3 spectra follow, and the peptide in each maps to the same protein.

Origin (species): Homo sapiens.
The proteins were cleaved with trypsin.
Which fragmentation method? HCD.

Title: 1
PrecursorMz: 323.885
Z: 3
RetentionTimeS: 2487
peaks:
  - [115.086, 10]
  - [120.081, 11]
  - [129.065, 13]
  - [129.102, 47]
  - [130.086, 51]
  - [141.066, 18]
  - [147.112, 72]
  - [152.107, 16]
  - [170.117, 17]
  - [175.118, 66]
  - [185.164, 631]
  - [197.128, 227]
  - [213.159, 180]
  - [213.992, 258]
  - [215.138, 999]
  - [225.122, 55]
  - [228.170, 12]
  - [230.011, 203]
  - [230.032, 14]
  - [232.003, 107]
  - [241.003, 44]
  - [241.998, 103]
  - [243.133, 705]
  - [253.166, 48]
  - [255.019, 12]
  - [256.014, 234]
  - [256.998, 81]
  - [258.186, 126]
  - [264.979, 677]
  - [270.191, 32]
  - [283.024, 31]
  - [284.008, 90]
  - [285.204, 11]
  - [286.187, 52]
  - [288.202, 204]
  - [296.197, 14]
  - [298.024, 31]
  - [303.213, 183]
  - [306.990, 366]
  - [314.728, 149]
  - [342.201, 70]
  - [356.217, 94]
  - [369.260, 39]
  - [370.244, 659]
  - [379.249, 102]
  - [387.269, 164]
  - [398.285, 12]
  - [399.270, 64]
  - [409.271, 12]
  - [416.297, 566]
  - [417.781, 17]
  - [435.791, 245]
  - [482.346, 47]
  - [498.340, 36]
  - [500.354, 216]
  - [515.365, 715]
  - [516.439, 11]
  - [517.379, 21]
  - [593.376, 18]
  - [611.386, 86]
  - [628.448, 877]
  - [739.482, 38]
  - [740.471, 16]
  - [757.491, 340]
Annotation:
mz,ion
147.112,y1 +K
303.213,y2 +R
416.297,y3 +L
515.365,y4 +V
258.186,y4(2+)
628.448,y5 +L
314.728,y5(2+)
757.491,y6 +E
379.249,y6(2+)
435.791,y7(2+) +L
213.159,b2 +VL
342.201,b3 +E
129.102,y1-H2O
130.086,y1-NH3
285.204,y2-H2O
286.187,y2-NH3
398.285,y3-H2O
399.270,y3-NH3
498.340,y4-NH3
739.482,y6-H2O
740.471,y6-NH3
370.244,y6-H2O(2+)
185.164,a2
215.138,int(LE-CO)
225.122,int(LE-H2O)
243.133,int(LE)
270.191,int(LR)
356.217,int(LEL)
369.260,int(VLR)
482.346,int(LVLR)
Top candidate: VLELVLRK
Confidence in the match: 99%

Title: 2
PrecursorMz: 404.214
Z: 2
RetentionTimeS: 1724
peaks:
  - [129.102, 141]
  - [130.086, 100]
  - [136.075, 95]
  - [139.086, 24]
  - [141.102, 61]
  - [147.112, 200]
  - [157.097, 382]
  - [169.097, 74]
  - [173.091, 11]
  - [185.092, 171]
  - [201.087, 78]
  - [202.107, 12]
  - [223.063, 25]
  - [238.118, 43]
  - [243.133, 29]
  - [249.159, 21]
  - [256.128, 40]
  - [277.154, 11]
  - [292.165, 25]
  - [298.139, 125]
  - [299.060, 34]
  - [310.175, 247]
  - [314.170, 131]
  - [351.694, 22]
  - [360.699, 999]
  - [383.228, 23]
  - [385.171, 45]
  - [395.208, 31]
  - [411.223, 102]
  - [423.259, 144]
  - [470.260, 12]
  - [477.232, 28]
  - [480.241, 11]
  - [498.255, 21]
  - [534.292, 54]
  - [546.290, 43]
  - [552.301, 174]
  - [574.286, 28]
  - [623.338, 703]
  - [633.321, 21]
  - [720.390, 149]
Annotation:
mz,ion
147.112,y1 +K
310.175,y2 +Y
423.259,y3 +L
552.301,y4 +E
623.338,y5 +A
720.390,y6 +P
360.699,y6(2+)
185.092,b2 +SP
256.128,b3 +A
385.171,b4 +E
498.255,b5 +L
129.102,y1-H2O
130.086,y1-NH3
292.165,y2-H2O
534.292,y4-H2O
351.694,y6-H2O(2+)
238.118,b3-H2O
480.241,b5-H2O
157.097,a2
470.260,a5
395.208,prec-H2O(2+)
141.102,int(PA-CO)
169.097,int(PA)
173.091,int(AE-CO)
201.087,int(AE)
243.133,int(EL)
249.159,int(LY-CO)
277.154,int(LY)
298.139,int(PAE)
314.170,int(AEL)
411.223,int(PAEL)
477.232,int(AELY)
574.286,int(PAELY)
136.075,Imm-Y
Top candidate: SPAELYK
Confidence in the match: 99%

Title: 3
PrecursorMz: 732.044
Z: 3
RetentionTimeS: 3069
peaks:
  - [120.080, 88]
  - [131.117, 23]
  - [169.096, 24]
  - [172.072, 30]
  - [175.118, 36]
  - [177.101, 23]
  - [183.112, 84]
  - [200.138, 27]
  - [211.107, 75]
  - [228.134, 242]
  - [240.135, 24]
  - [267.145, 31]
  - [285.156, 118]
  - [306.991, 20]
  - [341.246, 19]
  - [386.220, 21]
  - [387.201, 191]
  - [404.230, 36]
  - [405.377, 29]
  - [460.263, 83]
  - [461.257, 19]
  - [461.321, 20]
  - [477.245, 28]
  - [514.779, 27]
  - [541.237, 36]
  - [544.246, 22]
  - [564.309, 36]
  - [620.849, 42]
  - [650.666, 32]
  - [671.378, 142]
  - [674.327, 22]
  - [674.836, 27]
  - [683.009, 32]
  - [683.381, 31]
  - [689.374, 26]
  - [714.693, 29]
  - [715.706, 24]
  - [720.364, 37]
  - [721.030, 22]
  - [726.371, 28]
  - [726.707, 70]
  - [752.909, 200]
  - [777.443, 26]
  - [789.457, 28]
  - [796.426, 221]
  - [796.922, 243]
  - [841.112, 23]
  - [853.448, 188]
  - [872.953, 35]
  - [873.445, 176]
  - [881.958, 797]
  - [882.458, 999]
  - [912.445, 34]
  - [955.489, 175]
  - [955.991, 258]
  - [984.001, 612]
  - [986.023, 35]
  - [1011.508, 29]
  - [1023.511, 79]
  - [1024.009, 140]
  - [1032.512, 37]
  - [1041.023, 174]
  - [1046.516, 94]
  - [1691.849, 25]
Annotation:
mz,ion
175.118,y1 +R
460.263,y3 +RE
514.779,y9(2+)
564.309,y10(2+) +V
620.849,y11(2+) +L
671.378,y12(2+) +T
752.909,y13(2+) +Y
796.426,y14(2+) +S
853.448,y15(2+) +N
881.958,y16(2+) +G
955.489,y17(2+) +F
984.001,y18(2+) +G
1041.023,y19(2+) +N
228.134,b2 +LN
285.156,b3 +G
912.445,y8-NH3
1011.508,y9-NH3
872.953,y16-H2O(2+)
873.445,y16-NH3(2+)
1032.512,y19-NH3(2+)
211.107,b2-NH3
267.145,b3-H2O
200.138,a2
726.371,prec-NH3(3+)
172.072,int(NG)
120.080,Imm-F
726.707,prec-NH3(3+) iso1
796.922,y14(2+) iso1
882.458,y16(2+) iso1
955.991,y17(2+) iso1
Top candidate: LNGFGNSYTLVVSGPLDRER
Confidence in the match: 99%

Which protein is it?
Protocadherin alpha-C2 (PCDHAC2, Q9Y5I4).

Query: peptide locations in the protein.
VLELVLRK (206-213), LNGFGNSYTLVVSGPLDRER (412-431), SPAELYK (752-758).

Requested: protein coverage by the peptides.
Together they cover 35 out of 1007 residues (3%).